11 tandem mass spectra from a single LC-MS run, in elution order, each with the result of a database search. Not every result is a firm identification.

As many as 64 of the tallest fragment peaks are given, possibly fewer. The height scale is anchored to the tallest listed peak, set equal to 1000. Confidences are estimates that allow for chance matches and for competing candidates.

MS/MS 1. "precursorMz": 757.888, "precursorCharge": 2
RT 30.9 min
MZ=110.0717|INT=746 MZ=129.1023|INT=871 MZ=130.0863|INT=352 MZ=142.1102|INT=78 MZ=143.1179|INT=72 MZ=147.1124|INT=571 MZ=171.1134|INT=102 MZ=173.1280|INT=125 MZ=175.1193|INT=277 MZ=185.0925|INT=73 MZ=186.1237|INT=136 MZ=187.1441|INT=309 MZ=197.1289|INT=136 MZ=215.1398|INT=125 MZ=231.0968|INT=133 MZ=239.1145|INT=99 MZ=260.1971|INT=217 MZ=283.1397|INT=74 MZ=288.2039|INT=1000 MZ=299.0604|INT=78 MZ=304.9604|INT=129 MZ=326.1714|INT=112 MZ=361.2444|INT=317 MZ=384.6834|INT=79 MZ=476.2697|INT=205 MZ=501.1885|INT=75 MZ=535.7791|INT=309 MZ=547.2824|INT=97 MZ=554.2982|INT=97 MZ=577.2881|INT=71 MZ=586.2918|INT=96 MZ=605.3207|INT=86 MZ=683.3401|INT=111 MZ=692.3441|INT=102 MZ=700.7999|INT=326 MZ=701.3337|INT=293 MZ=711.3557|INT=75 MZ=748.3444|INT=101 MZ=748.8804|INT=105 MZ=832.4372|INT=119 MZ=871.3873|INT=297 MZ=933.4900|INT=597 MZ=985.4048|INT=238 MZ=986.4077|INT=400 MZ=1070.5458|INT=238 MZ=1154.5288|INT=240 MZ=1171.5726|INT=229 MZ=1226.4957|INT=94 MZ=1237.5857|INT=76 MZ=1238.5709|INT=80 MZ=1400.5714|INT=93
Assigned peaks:
- 110.07: Imm-H
- 129.10: y1-H2O+
- 130.09: y1-NH3+
- 147.11: y1+
- 187.14: a2+
- 197.13: b2-H2O+
- 215.14: b2+
- 231.10: int. TE
- 239.11: int. TH
- 260.20: y2+
- 326.17: b3-H2O+
- 361.24: y3+
- 476.27: y4+
- 535.78: y9++
- 577.29: y10-H2O++
- 586.29: y10++
- 605.32: y5+
- 683.34: b6+
- 692.34: y12-H2O++
- 701.33: y12++
- 748.88: prec-H2O++
- 832.44: y7+
- 933.49: y8+
- 1070.55: y9+
- 1154.53: b10+
- 1171.57: y10+
- 1237.59: b11-H2O+
- 1238.57: b11-NH3+
Best candidate: ITETHTQVEDTLK [75%]
Precursor neutral mass: 1513.761 Da

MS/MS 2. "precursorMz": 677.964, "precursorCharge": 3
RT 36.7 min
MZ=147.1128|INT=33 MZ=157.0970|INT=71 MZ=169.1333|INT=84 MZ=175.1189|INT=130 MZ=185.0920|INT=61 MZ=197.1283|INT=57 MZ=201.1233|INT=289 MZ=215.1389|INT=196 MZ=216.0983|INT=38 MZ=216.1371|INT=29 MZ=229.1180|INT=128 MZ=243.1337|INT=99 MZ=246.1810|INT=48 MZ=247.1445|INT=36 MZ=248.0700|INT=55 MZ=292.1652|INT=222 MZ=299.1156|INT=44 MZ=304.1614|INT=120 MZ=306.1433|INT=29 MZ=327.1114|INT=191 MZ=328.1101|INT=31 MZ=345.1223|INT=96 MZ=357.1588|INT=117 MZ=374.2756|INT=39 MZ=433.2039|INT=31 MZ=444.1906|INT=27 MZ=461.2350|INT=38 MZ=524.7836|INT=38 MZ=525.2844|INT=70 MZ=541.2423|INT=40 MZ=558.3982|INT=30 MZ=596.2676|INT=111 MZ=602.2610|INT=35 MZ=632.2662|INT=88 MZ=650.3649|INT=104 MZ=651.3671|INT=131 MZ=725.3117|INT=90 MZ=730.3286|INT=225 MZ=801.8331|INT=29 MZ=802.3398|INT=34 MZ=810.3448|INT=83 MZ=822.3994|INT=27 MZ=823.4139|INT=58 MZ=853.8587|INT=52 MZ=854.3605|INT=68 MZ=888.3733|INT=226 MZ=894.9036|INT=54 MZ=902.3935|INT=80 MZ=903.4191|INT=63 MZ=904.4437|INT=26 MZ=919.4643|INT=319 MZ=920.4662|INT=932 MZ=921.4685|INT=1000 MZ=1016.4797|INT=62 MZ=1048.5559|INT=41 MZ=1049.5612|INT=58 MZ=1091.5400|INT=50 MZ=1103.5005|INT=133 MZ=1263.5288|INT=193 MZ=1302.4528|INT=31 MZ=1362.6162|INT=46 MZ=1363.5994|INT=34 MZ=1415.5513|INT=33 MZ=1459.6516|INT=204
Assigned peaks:
- 175.12: y1+
- 201.12: a2+
- 229.12: b2+
- 304.16: y2+
- 327.11: int. PSC[Carbamidomethyl]-H2O
- 345.12: int. PSC[Carbamidomethyl]
- 357.16: int. C[Carbamidomethyl]PV
- 433.20: y3+
- 444.19: int. SC[Carbamidomethyl]PV
- 541.24: int. PSC[Carbamidomethyl]PV
- 596.27: y4+
- 632.27: y9++
- 725.31: y5+
- 730.33: y11++
- 801.83: y12-NH3++
- 802.34: y12-NH3++ M+1
- 810.34: y12++
- 853.86: y13++
- 854.36: y13++ M+1
- 888.37: y6+
- 902.39: y14++
- 1103.50: y8+
- 1263.53: y9+
- 1459.65: y11+
Best candidate: VEPSC[Carbamidomethyl]PVC[Carbamidomethyl]SKYEYEER [99%]
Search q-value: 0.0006
Precursor neutral mass: 2030.870 Da

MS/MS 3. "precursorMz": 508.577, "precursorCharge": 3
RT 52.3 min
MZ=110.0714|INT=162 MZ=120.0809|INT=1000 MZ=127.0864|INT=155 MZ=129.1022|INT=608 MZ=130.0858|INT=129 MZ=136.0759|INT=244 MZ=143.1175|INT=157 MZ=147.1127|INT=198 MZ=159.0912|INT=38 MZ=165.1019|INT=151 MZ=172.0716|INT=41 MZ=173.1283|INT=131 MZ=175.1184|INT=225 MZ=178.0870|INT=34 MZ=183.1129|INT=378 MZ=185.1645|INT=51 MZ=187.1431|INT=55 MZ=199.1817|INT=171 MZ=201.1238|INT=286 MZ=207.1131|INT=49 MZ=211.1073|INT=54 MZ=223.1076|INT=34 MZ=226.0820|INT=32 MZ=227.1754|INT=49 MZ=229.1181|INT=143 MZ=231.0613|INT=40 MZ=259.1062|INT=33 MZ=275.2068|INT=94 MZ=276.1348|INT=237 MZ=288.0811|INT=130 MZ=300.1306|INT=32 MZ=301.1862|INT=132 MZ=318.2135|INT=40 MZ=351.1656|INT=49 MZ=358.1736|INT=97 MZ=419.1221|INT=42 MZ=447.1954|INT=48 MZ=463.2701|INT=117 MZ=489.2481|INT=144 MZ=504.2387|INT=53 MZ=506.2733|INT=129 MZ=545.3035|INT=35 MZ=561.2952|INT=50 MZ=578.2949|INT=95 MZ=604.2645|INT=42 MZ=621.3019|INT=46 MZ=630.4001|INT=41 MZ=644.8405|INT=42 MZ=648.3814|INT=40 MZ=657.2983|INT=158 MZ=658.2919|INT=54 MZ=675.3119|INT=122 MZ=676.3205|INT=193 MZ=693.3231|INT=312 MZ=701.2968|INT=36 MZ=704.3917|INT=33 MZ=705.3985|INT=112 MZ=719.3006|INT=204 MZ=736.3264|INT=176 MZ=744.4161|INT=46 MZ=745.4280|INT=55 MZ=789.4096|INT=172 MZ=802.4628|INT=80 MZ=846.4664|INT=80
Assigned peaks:
- 120.08: Imm-F
- 129.10: y1-H2O+
- 130.09: y1-NH3+
- 147.11: y1+
- 201.12: a2+
- 211.11: b2-H2O+
- 229.12: b2+
- 288.08: int. DDG
- 300.13: int. QNG
- 301.19: y2-NH3+
- 318.21: y2+
- 358.17: b3-H2O+
- 419.12: int. DDGM
- 447.20: int. FQNG
- 489.25: y4-NH3+
- 504.24: b4+
- 506.27: y4+
- 621.30: y5+
- 657.30: b6-H2O+
- 675.31: b6+
- 719.30: y6-NH3+
- 736.33: y6+
Best candidate: EVFQNGLDDGMK[Carbamyl]K [90%]
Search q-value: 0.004
Precursor neutral mass: 1522.709 Da

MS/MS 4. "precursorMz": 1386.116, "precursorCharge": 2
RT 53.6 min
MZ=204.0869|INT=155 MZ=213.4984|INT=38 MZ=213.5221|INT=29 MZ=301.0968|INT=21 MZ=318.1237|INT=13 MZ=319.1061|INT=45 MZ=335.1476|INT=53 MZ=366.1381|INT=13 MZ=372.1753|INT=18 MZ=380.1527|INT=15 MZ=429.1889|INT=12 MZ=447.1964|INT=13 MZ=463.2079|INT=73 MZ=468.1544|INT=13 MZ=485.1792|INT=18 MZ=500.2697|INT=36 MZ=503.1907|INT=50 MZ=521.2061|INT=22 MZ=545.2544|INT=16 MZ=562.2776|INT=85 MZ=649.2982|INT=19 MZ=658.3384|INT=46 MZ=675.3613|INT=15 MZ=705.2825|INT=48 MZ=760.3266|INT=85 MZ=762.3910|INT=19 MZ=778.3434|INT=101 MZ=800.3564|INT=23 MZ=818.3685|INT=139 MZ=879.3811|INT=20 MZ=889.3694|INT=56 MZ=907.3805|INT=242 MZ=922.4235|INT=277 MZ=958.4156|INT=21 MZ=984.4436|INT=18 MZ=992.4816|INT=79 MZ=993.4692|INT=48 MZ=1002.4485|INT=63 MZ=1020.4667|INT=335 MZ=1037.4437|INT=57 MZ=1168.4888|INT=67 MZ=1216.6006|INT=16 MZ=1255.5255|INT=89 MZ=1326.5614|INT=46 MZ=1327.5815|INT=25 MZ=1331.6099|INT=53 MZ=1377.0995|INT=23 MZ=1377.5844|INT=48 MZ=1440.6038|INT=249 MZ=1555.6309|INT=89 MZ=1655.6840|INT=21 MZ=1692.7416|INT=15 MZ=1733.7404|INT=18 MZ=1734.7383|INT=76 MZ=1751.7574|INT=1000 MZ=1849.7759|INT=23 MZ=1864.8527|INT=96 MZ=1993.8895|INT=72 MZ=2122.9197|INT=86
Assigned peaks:
- 301.10: int. TC[Carbamidomethyl]G-H2O
- 318.12: y2-NH3+
- 319.11: int. TC[Carbamidomethyl]G
- 335.15: y2+
- 372.18: int. EEI
- 463.21: y3+
- 500.27: int. KEEI
- 503.19: b5-H2O+
- 521.21: b5+
- 545.25: y4-NH3+
- 562.28: y4+
- 649.30: b6+
- 658.34: y5-NH3+
- 675.36: y5+
- 760.33: b7-H2O+
- 762.39: y6+
- 778.34: b7+
- 889.37: b8-H2O+
- 907.38: b8+
- 922.42: y7+
- 1002.45: b9-H2O+
- 1020.47: b9+
- 1037.44: y8+
- 1168.49: y9+
- 1216.60: b11+
- 1255.53: y10+
- 1326.56: y11+
- 1331.61: b12+
- 1377.10: prec-H2O++
- 1377.58: prec-NH3++
- 1440.60: y12+
- 1555.63: y13+
- 1733.74: y15-H2O+
- 1734.74: b16+
- 1751.76: y15+
- 1849.78: b17+
- 1864.85: y16+
- 1993.89: y17+
- 2122.92: y18+
Best candidate: TTC[Carbamidomethyl]GTKEEIPVDNASMDC[Carbamidomethyl]SIVQC[Carbamidomethyl]R [75%]
Precursor neutral mass: 2770.217 Da

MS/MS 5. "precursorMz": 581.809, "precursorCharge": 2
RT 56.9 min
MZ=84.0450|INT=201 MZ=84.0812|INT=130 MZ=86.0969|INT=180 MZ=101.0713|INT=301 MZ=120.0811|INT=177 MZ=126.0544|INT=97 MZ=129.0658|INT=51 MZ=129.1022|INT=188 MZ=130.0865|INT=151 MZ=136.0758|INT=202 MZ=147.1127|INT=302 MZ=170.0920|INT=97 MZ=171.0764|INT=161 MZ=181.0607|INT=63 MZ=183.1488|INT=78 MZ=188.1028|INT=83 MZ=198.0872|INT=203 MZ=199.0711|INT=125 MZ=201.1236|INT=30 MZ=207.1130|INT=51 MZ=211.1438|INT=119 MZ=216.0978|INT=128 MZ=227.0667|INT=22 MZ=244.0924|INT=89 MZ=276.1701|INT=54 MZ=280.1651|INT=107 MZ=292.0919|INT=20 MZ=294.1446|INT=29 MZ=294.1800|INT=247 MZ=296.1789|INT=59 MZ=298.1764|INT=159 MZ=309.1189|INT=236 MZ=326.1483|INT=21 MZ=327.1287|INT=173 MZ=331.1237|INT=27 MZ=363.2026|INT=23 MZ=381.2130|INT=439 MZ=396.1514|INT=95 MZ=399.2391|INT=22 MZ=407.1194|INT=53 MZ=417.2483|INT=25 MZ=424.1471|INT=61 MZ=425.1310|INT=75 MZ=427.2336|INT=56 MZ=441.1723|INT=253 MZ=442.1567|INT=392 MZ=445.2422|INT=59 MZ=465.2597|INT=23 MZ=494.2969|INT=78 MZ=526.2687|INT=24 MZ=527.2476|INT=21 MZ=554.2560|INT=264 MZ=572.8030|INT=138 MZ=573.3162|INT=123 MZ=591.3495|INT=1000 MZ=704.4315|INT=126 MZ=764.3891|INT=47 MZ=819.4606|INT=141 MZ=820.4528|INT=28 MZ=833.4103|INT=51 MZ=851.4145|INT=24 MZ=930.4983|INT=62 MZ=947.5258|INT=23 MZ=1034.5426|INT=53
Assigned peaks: nothing assigned
Best candidate: unknown
Precursor neutral mass: 1161.603 Da

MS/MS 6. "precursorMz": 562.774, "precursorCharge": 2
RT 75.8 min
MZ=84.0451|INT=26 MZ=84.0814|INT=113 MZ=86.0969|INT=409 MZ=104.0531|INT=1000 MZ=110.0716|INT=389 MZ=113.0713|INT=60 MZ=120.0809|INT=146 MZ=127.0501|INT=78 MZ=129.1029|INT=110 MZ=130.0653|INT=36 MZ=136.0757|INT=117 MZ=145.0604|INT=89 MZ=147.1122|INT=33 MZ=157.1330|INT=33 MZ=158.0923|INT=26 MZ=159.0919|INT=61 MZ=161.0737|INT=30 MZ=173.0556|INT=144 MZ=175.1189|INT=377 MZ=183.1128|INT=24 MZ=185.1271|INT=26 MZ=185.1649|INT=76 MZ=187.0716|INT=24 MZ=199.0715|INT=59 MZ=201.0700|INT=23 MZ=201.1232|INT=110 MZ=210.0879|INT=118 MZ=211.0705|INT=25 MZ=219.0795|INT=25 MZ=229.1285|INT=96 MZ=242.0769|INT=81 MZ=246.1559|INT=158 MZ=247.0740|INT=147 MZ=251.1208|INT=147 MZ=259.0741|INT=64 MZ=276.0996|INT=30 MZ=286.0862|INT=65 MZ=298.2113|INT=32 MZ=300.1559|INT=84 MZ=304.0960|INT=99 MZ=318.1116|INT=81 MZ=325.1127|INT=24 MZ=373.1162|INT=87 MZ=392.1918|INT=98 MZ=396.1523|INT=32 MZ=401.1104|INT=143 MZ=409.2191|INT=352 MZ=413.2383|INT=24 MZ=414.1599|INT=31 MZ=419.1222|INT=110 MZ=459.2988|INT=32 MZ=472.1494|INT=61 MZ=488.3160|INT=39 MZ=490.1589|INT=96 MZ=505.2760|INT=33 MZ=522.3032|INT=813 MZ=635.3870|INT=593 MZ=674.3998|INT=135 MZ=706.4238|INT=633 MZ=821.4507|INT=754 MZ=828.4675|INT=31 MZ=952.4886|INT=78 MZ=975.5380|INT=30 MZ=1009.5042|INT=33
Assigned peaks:
- 86.10: Imm-L/I
- 104.05: Imm-M
- 136.08: Imm-Y
- 145.06: a2+
- 157.13: int. AI-CO
- 158.09: y1-NH3+
- 173.06: b2+
- 175.12: y1+
- 185.13: int. AI
- 187.07: int. DA
- 219.08: int. MD-CO
- 229.13: y2-NH3+
- 246.16: y2+
- 247.07: int. MD
- 276.10: a3+
- 286.09: b3-H2O+
- 298.21: int. AIL
- 300.16: int. DAI
- 304.10: b3+
- 318.11: int. MDA
- 392.19: y3-NH3+
- 401.11: b4-H2O+
- 409.22: y3+
- 413.24: int. DAIL
- 419.12: b4+
- 472.15: b5-H2O+
- 490.16: b5+
- 505.28: y4-NH3+
- 522.30: y4+
- 635.39: y5+
- 706.42: y6+
- 821.45: y7+
- 952.49: y8+
- 1009.50: y9+
Best candidate: N[Deamidated]GMDAILYAR [99%]
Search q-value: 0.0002
Precursor neutral mass: 1123.533 Da

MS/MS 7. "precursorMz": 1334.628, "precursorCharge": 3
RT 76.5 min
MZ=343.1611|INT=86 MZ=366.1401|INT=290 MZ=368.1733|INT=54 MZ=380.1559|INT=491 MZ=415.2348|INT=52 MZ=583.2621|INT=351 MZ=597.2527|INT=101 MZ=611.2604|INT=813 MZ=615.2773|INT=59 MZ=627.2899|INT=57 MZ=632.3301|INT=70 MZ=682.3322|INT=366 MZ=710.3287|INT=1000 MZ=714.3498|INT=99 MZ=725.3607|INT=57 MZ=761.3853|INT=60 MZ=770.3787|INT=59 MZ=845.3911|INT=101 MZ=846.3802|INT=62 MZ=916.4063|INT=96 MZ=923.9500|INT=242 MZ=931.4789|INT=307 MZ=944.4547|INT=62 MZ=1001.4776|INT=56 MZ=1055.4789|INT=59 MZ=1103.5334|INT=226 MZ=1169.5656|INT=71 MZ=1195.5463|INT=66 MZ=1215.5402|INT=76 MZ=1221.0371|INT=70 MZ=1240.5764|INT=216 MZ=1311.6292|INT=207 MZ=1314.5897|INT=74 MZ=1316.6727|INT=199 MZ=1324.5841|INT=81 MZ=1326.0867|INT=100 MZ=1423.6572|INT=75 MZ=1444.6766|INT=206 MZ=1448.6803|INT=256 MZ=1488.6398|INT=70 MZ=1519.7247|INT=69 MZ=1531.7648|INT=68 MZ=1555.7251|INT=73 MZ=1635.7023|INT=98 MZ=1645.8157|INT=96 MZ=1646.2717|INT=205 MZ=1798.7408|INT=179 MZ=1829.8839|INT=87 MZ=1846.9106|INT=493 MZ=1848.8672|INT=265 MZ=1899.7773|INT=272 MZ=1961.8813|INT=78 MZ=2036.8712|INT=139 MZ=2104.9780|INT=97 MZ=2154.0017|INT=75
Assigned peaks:
- 343.16: b3+
- 368.17: int. MHV
- 415.23: int. PFAV
- 583.26: a5+
- 611.26: b5+
- 615.28: int. PDSPFA
- 627.29: b11++
- 632.33: y6+
- 682.33: a6+
- 710.33: b6+
- 761.39: y7+
- 923.95: y18++
- 931.48: y9+
- 1103.53: y11+
- 1240.58: y12+
- 1311.63: y13+
- 1324.58: b12+
- 1423.66: b13+
- 1448.68: y14+
- 1829.88: y18-NH3+
- 1846.91: y18+
- 1961.88: y19+
- 2154.00: b21+
Best candidate: LNDMHVPDSPFAVMVGSVAADPAMVHAHGDGLETGNVNK selected as M+2 [90%]
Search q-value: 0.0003
Precursor neutral mass: 4000.862 Da (M+2 peak)

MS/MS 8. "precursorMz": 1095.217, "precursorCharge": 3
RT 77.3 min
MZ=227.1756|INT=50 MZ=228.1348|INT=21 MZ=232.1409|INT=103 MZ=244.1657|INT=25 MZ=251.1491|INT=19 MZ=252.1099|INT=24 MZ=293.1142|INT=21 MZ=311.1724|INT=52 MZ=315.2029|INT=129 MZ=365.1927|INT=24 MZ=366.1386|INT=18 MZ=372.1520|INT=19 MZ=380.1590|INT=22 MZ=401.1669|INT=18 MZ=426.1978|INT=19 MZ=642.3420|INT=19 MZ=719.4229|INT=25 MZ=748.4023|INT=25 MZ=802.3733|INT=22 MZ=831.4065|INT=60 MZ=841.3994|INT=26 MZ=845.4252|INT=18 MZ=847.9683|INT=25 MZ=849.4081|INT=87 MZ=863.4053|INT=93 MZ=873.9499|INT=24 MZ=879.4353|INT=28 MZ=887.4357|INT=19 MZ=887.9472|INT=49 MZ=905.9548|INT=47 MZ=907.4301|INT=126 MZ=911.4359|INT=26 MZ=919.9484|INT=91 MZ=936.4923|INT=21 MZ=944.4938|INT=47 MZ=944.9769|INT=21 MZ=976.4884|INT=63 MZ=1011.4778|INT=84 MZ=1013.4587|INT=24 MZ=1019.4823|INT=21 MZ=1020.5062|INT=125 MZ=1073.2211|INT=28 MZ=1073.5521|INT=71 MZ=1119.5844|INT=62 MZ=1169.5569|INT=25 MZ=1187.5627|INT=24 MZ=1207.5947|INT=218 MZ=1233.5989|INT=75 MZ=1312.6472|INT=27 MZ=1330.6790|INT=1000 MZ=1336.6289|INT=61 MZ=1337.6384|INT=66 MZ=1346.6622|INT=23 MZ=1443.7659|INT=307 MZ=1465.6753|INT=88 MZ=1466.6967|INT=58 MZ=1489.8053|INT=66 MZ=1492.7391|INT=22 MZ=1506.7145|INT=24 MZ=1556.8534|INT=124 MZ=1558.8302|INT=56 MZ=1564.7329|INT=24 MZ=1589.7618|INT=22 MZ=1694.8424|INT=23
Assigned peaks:
- 227.18: b2+
- 228.13: int. NI
- 232.14: y2+
- 251.15: int. HL
- 252.11: int. NH
- 311.17: int. PNV
- 365.19: int. NHL
- 401.17: int. LGDD
- 642.34: b6+
- 802.37: b7+
- 863.41: b15++
- 907.43: y8+
- 911.44: b16-NH3++
- 919.95: b16++
- 976.49: b17++
- 1020.51: y9+
- 1073.22: prec-CH4SO+++
- 1073.55: prec-CH4SO+++ M+1
- 1119.58: y10+
- 1169.56: b11-CH4SO+
- 1330.68: y12+
- 1443.77: y13+
- 1556.85: y14+
Best candidate: LLGDDKC[Carbamidomethyl]M[Oxidation]GNILQNHLLPNVIC[Carbamidomethyl]SSVIEGR selected as M+2 [90%]
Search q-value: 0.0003
Precursor neutral mass: 3282.629 Da (M+2 peak)

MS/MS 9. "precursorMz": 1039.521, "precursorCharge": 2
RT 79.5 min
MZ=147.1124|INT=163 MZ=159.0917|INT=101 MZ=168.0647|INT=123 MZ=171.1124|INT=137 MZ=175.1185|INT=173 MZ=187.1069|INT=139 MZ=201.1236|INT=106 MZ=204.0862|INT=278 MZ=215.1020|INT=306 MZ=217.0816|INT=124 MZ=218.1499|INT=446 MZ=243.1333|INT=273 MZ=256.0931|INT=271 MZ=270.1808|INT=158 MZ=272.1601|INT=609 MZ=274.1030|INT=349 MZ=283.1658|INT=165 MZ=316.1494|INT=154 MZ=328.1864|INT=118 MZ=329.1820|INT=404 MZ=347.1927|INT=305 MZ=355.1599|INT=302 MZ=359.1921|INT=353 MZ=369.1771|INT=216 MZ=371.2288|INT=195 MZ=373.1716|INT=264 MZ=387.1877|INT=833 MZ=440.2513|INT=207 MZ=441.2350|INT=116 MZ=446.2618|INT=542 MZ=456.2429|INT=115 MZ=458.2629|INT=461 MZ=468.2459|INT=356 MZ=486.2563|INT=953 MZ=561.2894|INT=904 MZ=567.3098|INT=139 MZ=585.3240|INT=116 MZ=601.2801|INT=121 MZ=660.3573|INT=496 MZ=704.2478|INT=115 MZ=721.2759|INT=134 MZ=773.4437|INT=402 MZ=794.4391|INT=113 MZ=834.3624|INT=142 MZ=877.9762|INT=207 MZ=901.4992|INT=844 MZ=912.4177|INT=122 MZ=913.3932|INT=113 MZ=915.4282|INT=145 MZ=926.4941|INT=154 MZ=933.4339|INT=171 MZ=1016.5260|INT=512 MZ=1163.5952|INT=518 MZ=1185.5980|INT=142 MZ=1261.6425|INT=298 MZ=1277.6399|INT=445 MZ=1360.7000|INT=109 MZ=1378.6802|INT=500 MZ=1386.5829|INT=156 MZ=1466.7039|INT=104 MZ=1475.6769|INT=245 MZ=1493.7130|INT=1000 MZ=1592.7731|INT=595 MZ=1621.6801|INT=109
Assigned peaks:
- 147.11: y1+
- 171.11: int. GL
- 187.11: a2+
- 201.12: y2-NH3+
- 215.10: b2+
- 217.08: int. DT
- 218.15: y2+
- 256.09: int. DTG-H2O
- 270.18: int. GLV
- 272.16: int. TGL
- 274.10: int. DTG
- 316.15: b3+
- 328.19: int. LVD
- 329.18: y3-H2O+
- 347.19: y3+
- 355.16: b4-H2O+
- 371.23: int. TGLV
- 373.17: b4+
- 387.19: int. DTGL
- 446.26: y4+
- 458.26: a5+
- 468.25: b5-H2O+
- 486.26: b5+
- 561.29: y5+
- 567.31: b6-H2O+
- 585.32: b6+
- 660.36: y6+
- 773.44: y7+
- 901.50: y9+
- 1016.53: y10+
- 1163.60: y11+
- 1277.64: y12+
- 1378.68: y13+
- 1493.71: y14+
- 1592.77: y15+
Best candidate: VDTGLVDTNFDGALVDVEAK [75%]
Precursor neutral mass: 2077.027 Da

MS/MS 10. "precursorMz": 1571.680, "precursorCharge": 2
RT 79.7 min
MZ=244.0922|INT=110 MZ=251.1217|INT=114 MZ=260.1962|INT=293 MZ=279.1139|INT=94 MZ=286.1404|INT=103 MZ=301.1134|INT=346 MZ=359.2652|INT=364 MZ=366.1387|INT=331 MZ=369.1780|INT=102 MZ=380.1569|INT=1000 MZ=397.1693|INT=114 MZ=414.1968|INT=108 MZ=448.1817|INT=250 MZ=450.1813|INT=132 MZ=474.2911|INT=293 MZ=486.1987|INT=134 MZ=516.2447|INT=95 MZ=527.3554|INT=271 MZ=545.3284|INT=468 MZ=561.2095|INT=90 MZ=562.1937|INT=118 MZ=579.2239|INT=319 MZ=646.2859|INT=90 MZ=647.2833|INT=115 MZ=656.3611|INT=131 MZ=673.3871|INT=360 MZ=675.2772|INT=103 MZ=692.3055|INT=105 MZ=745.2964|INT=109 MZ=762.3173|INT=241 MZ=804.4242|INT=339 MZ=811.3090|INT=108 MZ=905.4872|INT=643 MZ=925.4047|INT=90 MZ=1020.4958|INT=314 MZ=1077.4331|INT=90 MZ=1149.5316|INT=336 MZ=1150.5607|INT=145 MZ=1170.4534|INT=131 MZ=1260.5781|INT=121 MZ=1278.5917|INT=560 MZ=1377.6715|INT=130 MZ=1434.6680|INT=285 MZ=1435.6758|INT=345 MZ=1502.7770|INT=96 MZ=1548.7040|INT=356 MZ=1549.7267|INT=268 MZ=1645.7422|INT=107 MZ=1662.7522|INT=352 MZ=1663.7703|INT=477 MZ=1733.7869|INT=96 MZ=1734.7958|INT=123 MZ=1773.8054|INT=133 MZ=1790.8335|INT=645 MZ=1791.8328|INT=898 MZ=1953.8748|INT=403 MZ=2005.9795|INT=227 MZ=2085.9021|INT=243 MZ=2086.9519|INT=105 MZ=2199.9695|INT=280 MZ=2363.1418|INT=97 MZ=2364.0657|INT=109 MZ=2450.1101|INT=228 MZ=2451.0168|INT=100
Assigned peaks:
- 244.09: int. NE
- 251.12: a2+
- 260.20: y2+
- 279.11: b2+
- 286.14: int. GVE
- 301.11: int. GNE
- 359.27: y3+
- 414.20: int. GNEL
- 448.18: int. FGNE
- 450.18: b4+
- 474.29: y4+
- 545.33: y5+
- 561.21: b5-H2O+
- 562.19: b5-NH3+
- 579.22: b5+
- 656.36: y6-NH3+
- 673.39: y6+
- 675.28: b6-NH3+
- 692.31: b6+
- 762.32: b7-NH3+
- 804.42: y7+
- 905.49: y8+
- 1020.50: y9+
- 1149.53: y10+
- 1170.45: b10-H2O+
- 1260.58: y11-H2O+
- 1278.59: y11+
- 1377.67: y12+
- 1434.67: y13+
- 1435.68: y13+ M+1
- 1548.70: y14+
- 1645.74: y15-NH3+
- 1662.75: y15+
- 1733.79: y16+
- 1734.80: y16+ M+1
- 1773.81: y17-NH3+
- 1790.83: y17+
- 1791.83: y17+ M+1
- 1953.87: y18+
- 2199.97: y20+
Best candidate: MFGNELSYN[Deamidated]MYGANNGVEEDTMQADVLK selected as M+1 [85%]; or MFGNELSYNMYGANNGVEEDTMQADVLK selected as M+2 [5%]
The extra dalton could be deamidation or an isotope peak.
Precursor neutral mass: 3141.345 Da (M+1 peak)

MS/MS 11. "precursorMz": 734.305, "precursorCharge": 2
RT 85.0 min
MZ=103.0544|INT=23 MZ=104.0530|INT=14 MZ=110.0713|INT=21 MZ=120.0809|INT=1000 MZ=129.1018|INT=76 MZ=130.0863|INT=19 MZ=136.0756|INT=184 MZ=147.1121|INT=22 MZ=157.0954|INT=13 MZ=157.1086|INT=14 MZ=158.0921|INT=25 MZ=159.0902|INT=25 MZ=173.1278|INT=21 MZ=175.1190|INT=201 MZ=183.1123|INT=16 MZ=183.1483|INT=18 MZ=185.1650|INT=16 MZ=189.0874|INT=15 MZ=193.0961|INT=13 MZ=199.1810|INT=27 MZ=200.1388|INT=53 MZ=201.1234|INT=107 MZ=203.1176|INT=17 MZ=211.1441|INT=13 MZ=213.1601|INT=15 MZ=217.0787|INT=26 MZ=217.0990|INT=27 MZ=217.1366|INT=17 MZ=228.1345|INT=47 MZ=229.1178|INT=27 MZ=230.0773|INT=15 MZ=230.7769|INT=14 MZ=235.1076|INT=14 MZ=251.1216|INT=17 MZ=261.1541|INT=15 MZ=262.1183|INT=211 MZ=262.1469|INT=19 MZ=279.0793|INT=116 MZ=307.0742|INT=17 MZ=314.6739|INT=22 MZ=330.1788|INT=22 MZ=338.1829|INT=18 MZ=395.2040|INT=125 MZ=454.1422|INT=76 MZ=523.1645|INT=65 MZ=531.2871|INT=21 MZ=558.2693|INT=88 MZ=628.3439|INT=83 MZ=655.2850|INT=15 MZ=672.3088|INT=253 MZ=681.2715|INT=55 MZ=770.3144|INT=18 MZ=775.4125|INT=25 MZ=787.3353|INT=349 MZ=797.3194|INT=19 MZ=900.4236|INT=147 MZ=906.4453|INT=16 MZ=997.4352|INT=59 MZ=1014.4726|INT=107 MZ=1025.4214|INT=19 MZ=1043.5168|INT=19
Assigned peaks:
- 120.08: Imm-F
- 136.08: Imm-Y
- 157.11: y1-H2O+
- 158.09: y1-NH3+
- 175.12: y1+
- 200.14: int. NL-CO
- 201.12: int. LD-CO
- 228.13: int. NL
- 229.12: int. LD
- 230.08: int. DN
- 262.12: int. FN
- 279.08: a2+
- 307.07: b2+
- 338.18: y2+
- 395.20: y3+
- 454.14: b3+
- 558.27: y4+
- 655.29: y5-NH3+
- 672.31: y5+
- 681.27: b5+
- 770.31: y6-NH3+
- 787.34: y6+
- 900.42: y7+
- 997.44: y8-NH3+
- 1014.47: y8+
Best candidate: C[Pyro-carbamidomethyl]YFNLDNYGYR [75%]
Precursor neutral mass: 1466.595 Da

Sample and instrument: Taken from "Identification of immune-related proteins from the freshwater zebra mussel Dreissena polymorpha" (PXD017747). The sample analysed here came from Dreissena polymorpha. enzyme=trypsin. Analysis was carried out on Q Exactive HF.